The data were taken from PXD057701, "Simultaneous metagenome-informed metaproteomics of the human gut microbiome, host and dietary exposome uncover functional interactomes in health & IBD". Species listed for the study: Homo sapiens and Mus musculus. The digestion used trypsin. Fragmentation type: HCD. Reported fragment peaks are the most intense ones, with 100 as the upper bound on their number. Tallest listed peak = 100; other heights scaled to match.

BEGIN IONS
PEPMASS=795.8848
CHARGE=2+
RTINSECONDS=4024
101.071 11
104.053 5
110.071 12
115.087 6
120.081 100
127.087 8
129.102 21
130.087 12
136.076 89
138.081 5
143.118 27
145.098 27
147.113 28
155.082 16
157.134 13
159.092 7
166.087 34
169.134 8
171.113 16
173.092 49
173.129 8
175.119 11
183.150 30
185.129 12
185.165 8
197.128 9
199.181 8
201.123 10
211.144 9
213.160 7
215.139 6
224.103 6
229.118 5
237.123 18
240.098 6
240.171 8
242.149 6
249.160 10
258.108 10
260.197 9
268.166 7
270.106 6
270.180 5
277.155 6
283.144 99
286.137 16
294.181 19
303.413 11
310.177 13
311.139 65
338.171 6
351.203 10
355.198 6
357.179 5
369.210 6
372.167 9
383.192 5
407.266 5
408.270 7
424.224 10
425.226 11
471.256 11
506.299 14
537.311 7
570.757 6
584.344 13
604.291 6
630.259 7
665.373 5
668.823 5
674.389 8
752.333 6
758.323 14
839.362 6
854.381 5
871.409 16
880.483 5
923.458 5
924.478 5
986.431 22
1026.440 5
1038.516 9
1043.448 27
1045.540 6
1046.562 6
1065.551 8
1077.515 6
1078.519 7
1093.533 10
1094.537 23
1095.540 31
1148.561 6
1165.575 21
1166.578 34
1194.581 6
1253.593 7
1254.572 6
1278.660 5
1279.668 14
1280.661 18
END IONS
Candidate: FSHSGNQLDGPITAF
Est. probability: 0.99
PTMs: none | Theoretical neutral mass: 1589.7474 Da | Mass error: +4.8 ppm | Matched intensity: 24% | Backbone bonds with an ion: 10 of 14 | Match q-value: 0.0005 | Protein: Zymogen granule membrane protein 16 (Zg16, Q8K0C5)
Fragment annotation: imm Q (101.071); imm H (110.071); imm F (120.081); y1 (166.087); y2 (237.123); internal-GPI (268.166); internal-DGP (270.106); internal-LDG (286.137); y3 (338.171); internal-QLD (357.179); b3 (372.167); internal-LDGP (383.192); b11^2 (570.757); b6 (630.259); b13-H2O^2 (668.823); b7 (758.323); b8-NH3 (854.381); b8 (871.409); b9 (986.431); b10 (1043.448); b12 (1253.593)